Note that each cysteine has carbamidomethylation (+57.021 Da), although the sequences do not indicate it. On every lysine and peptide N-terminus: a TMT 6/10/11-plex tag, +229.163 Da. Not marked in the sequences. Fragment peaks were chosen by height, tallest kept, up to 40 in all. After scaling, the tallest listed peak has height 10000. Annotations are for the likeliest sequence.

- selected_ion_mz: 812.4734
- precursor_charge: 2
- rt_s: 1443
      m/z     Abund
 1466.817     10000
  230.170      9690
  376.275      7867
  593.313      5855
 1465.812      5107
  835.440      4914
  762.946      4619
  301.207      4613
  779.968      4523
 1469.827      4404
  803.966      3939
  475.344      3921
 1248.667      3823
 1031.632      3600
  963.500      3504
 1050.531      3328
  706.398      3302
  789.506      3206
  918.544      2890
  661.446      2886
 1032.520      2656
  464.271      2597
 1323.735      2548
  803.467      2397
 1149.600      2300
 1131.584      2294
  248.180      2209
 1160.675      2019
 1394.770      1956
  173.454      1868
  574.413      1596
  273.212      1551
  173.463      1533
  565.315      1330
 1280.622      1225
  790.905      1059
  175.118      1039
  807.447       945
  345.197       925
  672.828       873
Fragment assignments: 230.170 = whole tag, 376.275 = y1, 593.313 = b3, 835.440 = b5, 301.207 = b1, 803.966 = parent-NH3^2, 475.344 = y2, 1248.667 = b9, 1031.632 = y7, 963.500 = b6, 1050.531 = b7, 706.398 = b4, 789.506 = y5, 918.544 = y6, 661.446 = y4, 1032.520 = b7-H2O, 464.271 = b2, 1323.735 = y9, 803.467 = parent-H2O^2, 1149.600 = b8, 1131.584 = b8-H2O, 1160.675 = y8, 574.413 = y3, 273.212 = a1, 565.315 = a3, 807.447 = a5
Matches:
1. AYELEQSVVK	99%
Chemical formula: C68[13C]8H124N14[15N]2O22
Calculated monoisotopic mass: 1622.9285 Da
Mass error: +2.3 ppm
Intensity explained: 68%
Source protein: Phosphorylase b kinase regulatory subunit alpha, skeletal muscle isoform (PHKA1, P46020)
Protein positions: 74-83
Observed mass: 1622.932 Da

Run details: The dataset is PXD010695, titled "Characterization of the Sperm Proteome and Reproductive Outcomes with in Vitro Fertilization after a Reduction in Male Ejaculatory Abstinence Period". The biological material was derived from Homo sapiens. Recorded for this sample: material: sperm from semen; clinical group: normal. Digestion: trypsin. The mass spectrometer used was Orbitrap Fusion, with HCD as the fragmentation method.